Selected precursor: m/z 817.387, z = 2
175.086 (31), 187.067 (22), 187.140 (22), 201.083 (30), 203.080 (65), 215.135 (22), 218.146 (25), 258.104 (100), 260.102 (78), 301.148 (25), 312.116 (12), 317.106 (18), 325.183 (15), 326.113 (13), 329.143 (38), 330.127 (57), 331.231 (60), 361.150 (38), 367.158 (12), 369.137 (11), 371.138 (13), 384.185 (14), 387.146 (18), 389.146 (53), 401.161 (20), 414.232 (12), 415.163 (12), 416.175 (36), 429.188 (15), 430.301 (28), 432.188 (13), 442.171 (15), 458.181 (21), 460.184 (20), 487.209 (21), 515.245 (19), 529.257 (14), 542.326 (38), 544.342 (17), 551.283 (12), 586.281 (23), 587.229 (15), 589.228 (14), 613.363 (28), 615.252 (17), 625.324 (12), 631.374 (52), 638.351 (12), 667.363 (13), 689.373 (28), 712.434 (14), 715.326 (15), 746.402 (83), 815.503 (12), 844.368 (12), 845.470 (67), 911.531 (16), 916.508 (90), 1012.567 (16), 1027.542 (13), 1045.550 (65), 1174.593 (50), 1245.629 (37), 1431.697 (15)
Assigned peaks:
916.508: y9
746.402: y7
260.102: b3
845.470: y8
1045.550: y10
331.231: y3
330.127: int EAE
389.146: b4
631.374: y6
1174.593: y11
329.143: int AGEA
1245.629: y12
416.175: int VDSN
430.301: y4
613.363: y6-H2O
218.146: y2
301.148: int SNV
460.184: b5
317.106: int DSN
544.342: y5
1431.697: y14
442.171: b5-H2O
589.228: b6
371.138: b4-H2O
1027.542: y10-H2O
432.188: a5
312.116: int EAE-H2O
414.232: y8-H2O++
Peptide matches:
* MAGEAEEAVDSNVLAK (confidence 0.99)
Mods: none
Chemical formula: C67H112N18O27S
Explained intensity: 57%
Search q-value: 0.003
Species: Pseudomonas phage
Residues whose order the peaks leave open: M1-A2, A15-K16

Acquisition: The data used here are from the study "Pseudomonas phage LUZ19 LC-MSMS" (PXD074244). Derived from Pseudomonas phage LUZ19. Digestion was done with trypsin. Spectra from impact II.